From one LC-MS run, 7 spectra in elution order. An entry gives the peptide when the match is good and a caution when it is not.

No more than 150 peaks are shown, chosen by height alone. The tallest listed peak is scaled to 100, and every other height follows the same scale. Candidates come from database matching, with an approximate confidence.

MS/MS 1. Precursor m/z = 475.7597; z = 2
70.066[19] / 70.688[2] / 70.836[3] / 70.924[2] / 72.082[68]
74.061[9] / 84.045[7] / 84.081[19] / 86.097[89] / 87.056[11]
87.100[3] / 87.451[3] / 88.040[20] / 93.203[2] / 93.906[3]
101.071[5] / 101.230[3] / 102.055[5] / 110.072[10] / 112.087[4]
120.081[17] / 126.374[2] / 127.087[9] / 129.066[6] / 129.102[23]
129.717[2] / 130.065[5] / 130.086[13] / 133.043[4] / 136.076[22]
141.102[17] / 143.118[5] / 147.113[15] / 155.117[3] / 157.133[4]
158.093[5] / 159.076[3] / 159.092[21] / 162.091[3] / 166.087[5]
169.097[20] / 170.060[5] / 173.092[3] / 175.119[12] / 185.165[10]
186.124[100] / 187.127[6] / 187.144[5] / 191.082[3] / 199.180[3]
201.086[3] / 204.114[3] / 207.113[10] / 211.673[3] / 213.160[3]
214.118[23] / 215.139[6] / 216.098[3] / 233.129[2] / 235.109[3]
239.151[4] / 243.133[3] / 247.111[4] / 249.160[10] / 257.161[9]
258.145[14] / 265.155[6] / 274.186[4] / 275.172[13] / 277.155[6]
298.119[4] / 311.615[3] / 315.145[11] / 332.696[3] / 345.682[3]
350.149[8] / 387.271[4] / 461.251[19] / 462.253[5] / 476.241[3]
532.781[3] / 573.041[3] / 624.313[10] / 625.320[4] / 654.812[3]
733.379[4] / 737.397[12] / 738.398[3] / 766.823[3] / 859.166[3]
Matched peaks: -
Candidate: no confident match

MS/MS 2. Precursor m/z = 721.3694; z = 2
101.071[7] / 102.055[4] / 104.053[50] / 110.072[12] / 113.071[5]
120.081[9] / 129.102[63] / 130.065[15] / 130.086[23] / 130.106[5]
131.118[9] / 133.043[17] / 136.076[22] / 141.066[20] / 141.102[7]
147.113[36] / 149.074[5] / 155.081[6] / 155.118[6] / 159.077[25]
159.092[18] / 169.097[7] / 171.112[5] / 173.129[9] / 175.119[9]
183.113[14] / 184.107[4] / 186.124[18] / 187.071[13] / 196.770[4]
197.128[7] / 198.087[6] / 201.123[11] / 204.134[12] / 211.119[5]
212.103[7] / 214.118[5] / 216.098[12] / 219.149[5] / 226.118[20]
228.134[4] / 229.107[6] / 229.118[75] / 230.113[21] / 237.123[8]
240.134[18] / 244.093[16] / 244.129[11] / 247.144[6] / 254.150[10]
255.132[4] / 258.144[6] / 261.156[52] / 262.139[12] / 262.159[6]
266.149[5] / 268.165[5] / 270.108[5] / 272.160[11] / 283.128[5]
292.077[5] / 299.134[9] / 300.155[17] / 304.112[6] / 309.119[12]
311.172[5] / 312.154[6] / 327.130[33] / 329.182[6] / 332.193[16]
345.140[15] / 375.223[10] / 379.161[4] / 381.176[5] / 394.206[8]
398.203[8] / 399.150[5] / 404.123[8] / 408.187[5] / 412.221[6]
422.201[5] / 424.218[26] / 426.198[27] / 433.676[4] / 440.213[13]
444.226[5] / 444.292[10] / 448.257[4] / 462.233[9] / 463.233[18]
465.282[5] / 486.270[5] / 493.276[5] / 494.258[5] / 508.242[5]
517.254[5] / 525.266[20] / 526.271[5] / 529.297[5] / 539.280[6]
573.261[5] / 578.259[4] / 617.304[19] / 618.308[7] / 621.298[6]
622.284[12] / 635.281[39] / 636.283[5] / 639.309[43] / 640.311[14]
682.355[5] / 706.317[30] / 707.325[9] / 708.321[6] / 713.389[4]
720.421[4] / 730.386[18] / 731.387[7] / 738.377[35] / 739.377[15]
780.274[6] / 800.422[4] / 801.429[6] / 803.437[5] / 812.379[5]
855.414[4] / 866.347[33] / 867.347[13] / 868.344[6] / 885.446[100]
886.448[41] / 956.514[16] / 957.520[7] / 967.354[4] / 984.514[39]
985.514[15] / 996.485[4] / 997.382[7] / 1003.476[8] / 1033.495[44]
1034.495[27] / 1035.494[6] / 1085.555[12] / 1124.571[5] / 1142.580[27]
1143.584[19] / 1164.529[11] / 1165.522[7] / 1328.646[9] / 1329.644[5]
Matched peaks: -
Candidate: unknown

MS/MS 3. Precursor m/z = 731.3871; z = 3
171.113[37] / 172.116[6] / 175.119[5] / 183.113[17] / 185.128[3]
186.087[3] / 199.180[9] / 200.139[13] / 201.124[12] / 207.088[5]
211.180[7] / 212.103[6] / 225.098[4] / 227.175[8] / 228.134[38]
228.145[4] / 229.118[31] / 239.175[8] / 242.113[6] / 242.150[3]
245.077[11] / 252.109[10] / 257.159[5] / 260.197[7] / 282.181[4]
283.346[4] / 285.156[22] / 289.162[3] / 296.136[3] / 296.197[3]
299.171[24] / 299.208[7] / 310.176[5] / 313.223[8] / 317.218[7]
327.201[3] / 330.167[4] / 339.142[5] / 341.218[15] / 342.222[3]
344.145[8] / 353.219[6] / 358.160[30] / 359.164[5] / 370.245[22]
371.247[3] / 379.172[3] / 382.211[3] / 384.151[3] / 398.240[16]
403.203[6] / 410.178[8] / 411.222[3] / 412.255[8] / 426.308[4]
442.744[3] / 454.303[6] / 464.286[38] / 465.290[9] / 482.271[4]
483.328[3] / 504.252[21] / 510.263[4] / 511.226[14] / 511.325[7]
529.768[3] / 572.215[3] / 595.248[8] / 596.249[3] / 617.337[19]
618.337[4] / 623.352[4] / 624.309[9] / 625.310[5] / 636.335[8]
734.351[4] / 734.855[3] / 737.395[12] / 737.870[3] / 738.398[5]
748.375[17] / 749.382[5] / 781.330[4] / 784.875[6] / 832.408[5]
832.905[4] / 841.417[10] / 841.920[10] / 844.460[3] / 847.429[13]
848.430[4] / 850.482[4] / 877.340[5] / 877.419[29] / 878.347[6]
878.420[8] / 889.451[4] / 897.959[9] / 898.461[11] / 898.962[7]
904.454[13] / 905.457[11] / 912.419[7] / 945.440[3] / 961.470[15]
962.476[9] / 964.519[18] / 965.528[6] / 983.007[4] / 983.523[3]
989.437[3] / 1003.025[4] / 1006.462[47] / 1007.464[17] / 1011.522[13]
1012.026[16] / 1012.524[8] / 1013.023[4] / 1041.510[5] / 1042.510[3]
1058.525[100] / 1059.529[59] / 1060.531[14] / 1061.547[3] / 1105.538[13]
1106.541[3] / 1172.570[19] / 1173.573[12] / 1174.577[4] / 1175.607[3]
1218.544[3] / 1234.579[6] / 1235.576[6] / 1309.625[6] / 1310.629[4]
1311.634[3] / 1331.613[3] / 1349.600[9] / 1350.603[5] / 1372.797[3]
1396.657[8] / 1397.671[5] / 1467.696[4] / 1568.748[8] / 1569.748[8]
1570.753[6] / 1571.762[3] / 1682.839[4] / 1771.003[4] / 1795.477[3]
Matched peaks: -
Candidate: not identified

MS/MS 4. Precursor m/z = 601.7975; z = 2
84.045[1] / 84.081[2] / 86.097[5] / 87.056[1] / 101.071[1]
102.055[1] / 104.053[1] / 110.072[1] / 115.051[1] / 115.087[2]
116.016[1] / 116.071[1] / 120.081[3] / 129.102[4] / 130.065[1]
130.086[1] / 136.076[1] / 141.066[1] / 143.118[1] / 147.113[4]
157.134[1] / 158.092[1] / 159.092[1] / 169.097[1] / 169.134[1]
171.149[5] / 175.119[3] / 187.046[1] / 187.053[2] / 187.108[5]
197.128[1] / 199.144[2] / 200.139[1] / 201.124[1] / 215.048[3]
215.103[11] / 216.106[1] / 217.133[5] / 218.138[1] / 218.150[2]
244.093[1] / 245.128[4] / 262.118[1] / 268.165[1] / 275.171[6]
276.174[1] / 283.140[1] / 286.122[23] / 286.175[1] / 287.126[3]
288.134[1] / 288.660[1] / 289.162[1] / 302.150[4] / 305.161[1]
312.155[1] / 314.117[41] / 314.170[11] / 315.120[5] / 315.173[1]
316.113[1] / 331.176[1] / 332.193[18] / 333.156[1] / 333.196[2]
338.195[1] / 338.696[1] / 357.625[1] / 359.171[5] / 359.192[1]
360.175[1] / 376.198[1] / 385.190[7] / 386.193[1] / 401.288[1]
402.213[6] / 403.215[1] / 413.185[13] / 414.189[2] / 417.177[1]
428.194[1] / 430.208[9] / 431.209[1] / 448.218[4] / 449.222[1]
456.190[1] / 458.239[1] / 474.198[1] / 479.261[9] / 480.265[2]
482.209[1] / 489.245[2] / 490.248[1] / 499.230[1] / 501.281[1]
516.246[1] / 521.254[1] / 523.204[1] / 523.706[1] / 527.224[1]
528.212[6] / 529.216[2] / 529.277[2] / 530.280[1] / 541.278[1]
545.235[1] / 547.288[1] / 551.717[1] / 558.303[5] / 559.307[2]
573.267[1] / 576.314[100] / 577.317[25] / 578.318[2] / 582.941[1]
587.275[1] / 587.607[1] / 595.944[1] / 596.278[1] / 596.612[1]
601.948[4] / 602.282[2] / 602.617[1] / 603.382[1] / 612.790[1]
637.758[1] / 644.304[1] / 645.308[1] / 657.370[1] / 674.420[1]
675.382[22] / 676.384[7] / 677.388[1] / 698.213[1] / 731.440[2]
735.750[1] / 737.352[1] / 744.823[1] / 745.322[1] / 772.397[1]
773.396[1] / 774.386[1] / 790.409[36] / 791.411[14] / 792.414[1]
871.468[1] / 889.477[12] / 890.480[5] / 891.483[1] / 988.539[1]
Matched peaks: 84.045 -> E-H2O immonium, 84.081 -> K-NH3 immonium, 87.056 -> a1, 102.055 -> E immonium, 129.102 -> y1-H2O, 130.086 -> y1-NH3, 147.113 -> y1, 200.139 -> y2-H2O, 201.124 -> y2-NH3, 218.150 -> y2, 244.093 -> b2, 275.171 -> y3, 276.174 -> y3 isotope, 332.193 -> y4, 333.196 -> y4 isotope
Candidate: NESGGRAAAGGGAK (low, 55%)

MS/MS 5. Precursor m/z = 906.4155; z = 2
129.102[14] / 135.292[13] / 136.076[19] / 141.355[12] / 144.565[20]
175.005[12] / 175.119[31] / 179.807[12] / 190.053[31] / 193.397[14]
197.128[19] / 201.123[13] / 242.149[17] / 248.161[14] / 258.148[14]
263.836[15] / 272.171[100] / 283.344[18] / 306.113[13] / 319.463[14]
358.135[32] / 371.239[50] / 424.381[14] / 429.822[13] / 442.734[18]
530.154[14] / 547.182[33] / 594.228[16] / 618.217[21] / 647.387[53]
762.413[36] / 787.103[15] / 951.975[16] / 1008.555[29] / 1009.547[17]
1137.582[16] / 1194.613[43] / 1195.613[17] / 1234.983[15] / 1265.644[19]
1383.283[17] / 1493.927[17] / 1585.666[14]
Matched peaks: -
Candidate: unidentified

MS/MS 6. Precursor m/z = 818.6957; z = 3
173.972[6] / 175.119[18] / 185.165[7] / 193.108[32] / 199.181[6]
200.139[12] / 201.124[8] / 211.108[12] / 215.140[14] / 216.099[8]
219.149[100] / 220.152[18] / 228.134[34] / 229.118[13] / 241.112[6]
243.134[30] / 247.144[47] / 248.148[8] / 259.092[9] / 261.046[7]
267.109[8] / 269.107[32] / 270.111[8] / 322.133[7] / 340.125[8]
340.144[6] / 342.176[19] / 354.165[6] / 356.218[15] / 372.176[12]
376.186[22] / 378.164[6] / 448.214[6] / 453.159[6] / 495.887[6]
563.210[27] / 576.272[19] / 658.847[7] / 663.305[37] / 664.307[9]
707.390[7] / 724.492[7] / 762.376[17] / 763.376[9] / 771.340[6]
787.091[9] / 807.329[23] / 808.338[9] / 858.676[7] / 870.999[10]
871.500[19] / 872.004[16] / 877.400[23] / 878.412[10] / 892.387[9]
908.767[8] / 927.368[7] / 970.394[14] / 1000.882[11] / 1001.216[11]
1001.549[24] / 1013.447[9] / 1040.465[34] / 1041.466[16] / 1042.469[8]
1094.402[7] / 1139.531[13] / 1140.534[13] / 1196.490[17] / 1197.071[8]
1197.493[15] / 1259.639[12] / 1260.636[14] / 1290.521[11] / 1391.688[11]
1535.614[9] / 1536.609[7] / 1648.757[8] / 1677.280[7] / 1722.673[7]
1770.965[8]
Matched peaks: -
Candidate: not identified

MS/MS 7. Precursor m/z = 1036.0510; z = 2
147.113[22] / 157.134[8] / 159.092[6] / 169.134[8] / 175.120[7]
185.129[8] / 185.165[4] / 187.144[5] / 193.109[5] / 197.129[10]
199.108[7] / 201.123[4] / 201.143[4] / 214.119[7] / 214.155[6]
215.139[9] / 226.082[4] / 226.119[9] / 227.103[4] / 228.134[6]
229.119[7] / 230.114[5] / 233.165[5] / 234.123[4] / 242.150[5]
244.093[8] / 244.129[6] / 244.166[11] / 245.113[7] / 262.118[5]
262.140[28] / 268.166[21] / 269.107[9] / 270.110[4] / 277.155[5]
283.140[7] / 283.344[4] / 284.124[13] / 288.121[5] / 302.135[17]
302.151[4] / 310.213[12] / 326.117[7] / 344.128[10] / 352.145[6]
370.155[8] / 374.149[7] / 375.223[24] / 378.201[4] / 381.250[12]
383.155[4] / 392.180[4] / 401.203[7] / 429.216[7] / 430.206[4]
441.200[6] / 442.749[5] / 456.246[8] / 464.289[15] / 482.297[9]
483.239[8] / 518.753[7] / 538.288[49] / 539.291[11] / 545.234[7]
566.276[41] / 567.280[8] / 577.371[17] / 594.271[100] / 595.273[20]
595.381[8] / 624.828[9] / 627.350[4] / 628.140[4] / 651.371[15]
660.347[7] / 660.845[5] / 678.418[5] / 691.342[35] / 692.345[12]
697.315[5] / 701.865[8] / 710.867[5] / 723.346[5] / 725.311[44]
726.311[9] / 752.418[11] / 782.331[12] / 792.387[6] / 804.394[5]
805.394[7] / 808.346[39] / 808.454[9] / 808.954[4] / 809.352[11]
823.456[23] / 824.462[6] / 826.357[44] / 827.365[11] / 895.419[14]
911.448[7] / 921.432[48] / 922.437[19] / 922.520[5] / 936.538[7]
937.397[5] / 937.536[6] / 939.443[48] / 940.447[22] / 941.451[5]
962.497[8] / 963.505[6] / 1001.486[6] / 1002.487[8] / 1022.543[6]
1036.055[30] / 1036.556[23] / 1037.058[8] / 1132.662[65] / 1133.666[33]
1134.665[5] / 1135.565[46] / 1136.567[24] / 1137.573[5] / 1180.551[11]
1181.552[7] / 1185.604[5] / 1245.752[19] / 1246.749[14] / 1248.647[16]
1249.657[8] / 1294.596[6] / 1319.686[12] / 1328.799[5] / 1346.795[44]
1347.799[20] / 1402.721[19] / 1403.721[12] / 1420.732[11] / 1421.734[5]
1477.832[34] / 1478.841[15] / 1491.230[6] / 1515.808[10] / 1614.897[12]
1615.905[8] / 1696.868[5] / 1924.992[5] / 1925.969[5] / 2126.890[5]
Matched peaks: -
Candidate: no peptide assigned

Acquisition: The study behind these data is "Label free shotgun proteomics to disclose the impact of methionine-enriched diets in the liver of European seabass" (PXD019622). The biological material was derived from Dicentrarchus labrax. Protease for the digest: trypsin. The instrument used was Q Exactive.